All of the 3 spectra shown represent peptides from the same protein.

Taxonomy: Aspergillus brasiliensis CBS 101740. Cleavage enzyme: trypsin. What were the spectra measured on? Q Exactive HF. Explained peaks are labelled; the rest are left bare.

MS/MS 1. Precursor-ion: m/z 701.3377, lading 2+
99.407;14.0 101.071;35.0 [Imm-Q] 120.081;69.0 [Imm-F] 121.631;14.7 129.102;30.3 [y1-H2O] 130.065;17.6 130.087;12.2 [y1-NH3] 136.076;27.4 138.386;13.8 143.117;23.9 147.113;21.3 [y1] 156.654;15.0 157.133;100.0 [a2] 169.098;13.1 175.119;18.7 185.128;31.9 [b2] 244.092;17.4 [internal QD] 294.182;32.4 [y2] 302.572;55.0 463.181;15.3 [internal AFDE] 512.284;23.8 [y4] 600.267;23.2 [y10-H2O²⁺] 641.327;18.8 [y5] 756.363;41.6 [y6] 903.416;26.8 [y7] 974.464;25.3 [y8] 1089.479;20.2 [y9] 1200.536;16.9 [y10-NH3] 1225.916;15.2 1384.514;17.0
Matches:
- AIQDAFDEAFFK, secure, 99%

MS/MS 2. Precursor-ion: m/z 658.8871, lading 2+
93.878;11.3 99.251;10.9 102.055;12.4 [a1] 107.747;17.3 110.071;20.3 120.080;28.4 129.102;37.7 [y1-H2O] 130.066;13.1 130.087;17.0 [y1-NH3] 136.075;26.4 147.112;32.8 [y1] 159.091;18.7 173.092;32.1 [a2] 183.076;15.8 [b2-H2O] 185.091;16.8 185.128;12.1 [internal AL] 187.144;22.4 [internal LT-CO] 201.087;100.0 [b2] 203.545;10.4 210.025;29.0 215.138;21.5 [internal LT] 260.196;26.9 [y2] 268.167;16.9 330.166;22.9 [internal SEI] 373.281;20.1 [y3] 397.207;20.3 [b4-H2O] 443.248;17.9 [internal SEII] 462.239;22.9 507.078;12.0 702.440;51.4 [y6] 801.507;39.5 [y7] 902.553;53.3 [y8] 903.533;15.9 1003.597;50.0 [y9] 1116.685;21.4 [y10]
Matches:
- EALTTVSEIILK, secure, 99%

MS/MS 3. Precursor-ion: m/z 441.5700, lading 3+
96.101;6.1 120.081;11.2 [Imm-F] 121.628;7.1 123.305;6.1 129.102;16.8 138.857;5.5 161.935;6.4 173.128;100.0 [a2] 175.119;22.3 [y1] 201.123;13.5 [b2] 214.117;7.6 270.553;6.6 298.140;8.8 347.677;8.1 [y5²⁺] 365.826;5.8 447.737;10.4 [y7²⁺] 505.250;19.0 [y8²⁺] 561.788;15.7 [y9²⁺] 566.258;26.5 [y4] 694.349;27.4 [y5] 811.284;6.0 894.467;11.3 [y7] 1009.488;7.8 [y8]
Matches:
- SLLDSIKEFDR, secure, 99%

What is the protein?
Oleate hydratase (ASPBRDRAFT_133809, A0A1L9U9A2).

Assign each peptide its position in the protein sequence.
SLLDSIKEFDR (98-108), AIQDAFDEAFFK (161-172), EALTTVSEIILK (255-266).

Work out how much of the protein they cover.
35 of the 538 residues, or 7%.